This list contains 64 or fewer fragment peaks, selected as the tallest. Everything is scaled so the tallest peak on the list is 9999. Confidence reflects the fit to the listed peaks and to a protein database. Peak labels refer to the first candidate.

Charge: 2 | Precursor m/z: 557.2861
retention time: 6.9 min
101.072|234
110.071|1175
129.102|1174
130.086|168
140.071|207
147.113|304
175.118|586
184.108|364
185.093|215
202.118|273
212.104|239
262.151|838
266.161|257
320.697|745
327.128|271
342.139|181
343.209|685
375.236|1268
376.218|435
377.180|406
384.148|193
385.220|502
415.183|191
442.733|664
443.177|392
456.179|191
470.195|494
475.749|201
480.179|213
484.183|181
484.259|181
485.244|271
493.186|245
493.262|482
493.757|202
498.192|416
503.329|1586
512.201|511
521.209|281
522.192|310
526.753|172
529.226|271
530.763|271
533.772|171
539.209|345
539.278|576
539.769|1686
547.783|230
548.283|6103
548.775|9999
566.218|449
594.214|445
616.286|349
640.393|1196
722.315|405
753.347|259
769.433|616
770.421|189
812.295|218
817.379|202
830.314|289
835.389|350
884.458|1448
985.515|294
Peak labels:
y(1) +R: 175.12
y(2) +S: 262.15
y(3) +I: 375.24
y(4) +K: 503.33
y(5) +H: 640.39
y(5) 2+: 320.70
y(6) +E: 769.43
y(6) 2+: 385.22
y(7) +D: 884.46
y(7) 2+: 442.73
y(8) +T: 985.52
y(8) 2+: 493.26
y(6)-H2O 2+: 376.22
y(8)-H2O 2+: 484.26
b(2)-H2O: 212.10
b(3)-H2O: 327.13
b(4)-H2O: 456.18
b(5)-NH3: 594.21
b(6)-NH3: 722.32
b(7)-NH3: 835.39
a(1): 101.07
a(2): 202.12
p-H2O 2+: 548.28
p-NH3 2+: 548.78
internal HK: 266.16
immonium H: 110.07
Peptide call: QTDEHKISR, high
Modified residues: none
Elemental formula: C45H76N16O17
Intensity explained: 70%
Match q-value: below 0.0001
Source protein: Binding-protein-dependent transport systems inner membrane component (Amuc_1854, B2UN57)
Location: 288-296
Precursor neutral mass: 1112.558 Da

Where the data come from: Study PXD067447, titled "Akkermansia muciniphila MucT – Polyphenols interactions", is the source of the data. Derived from Akkermansia muciniphila ATCC BAA-835. Experimental condition: strain: MucT (ATCC BAA-835); material: cells; medium: basal medium; treatment: vehicle control; time: 21 h. Digested with trypsin. Spectra from Orbitrap Exploris 480, fragmentation method HCD.